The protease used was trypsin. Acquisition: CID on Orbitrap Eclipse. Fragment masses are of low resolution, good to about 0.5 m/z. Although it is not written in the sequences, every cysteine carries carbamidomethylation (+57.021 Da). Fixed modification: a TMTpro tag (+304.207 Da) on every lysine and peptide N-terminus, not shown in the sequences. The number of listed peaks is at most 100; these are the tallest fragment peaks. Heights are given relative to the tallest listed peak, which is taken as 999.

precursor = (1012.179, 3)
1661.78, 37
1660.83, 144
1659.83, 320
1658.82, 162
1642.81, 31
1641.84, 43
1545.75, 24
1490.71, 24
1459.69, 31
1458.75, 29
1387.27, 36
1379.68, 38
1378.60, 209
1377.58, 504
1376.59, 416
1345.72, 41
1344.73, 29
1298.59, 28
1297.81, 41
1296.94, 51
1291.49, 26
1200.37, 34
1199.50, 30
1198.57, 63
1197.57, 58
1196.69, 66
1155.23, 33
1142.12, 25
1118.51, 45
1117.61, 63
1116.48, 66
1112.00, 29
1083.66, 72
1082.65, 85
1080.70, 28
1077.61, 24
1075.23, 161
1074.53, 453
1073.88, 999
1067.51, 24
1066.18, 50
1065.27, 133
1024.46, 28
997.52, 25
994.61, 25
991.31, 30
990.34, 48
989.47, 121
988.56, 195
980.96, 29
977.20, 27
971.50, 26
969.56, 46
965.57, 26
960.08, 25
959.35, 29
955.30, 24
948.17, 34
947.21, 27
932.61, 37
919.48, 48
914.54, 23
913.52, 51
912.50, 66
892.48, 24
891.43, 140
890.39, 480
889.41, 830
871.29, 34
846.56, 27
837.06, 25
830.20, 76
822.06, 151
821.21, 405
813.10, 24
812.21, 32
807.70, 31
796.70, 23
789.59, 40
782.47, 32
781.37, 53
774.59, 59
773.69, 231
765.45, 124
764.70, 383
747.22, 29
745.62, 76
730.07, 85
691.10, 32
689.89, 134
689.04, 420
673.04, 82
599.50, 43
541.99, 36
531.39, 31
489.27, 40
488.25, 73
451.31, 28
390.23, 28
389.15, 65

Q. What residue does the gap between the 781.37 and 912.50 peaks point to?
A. Between the peaks lies a gap of 131.13, matching methionine (M), for which the residue mass is 131.04.

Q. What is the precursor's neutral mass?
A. Result 3033.515 Da; calc: (m/z − 1.00728) × 3.

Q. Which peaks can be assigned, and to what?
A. 531.39 = b2+, 673.04 = b9++, 689.04 = y13++, 730.07 = b10++, 745.62 = y14++, 773.69 = b11++, 781.37 = b4+, 782.47 = b4+ iso1, 821.21 = b12-H2O++, 889.41 = y9+, 890.39 = y9+ iso1, 912.50 = b5+, 919.48 = y17++, 969.56 = b6+, 977.20 = y18++, 988.56 = y10+, 989.47 = y10+ iso1, 1073.88 = b16++, 1082.65 = b7+, 1083.66 = b7+ iso1, 1116.48 = y11+, 1344.73 = b9+, 1376.59 = y13+, 1458.75 = b10+, 1459.69 = b10+ iso1, 1545.75 = b11+, 1658.82 = b12+

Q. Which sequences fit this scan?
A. LLSYMGLDFNSLPYQVPTSDEGGAR (near certain, 99%)

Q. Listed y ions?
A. y9, y10, y11, y13, y14, y17 and y18.

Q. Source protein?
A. Calcium-binding and coiled-coil domain-containing protein 2 (CALCOCO2, Q13137), residues 345 to 369.

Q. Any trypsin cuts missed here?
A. The peptide contains none.